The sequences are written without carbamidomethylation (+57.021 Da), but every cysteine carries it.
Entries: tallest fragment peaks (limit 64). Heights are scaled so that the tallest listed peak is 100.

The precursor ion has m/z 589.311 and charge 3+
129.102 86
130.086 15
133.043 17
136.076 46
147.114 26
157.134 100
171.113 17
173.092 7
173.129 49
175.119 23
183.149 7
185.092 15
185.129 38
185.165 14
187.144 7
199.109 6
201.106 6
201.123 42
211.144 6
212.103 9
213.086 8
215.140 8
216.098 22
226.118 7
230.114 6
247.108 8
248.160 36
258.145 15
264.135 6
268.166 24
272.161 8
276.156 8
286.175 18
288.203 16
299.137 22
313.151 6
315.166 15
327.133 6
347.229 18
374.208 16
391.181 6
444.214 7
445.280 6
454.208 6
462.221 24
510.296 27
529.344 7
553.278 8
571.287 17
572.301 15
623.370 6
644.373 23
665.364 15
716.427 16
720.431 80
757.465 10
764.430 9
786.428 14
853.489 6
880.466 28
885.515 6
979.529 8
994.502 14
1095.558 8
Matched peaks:
147.114: y1 +K
248.160: y2 +T
347.229: y3 +V
510.296: y4 +Y
623.370: y5 +L
720.431: y6 +P
880.466: y7 +C
994.502: y8 +N
1095.558: y9 +T
185.129: b2 +AI
286.175: b3 +T
129.102: y1-H2O
130.086: y1-NH3
268.166: b3-H2O
157.134: a2
171.113: int VA
173.129: int TV-CO
183.149: int PL-CO
187.144: int IT-CO
201.123: int TV
211.144: int PL
212.103: int QT-H2O
215.140: int IT
216.098: int SQ
230.114: int QT
258.145: int VAS
272.161: int TVA
374.208: int PLY
133.043: Imm-C(cam)
136.076: Imm-Y
Shortlist: {"AITVASQTNCPLYVTK": "almost certain, 99%"}
Cleavages seen: 11 of 15

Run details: The specimen is from Mus musculus. Sample conditions: material: whole brain lysate immunoprecipitate; treatment: control IgG IP; extract: gel plug in-gel tryptic digest. Digestion: trypsin. The measurements were made on Q Exactive Plus.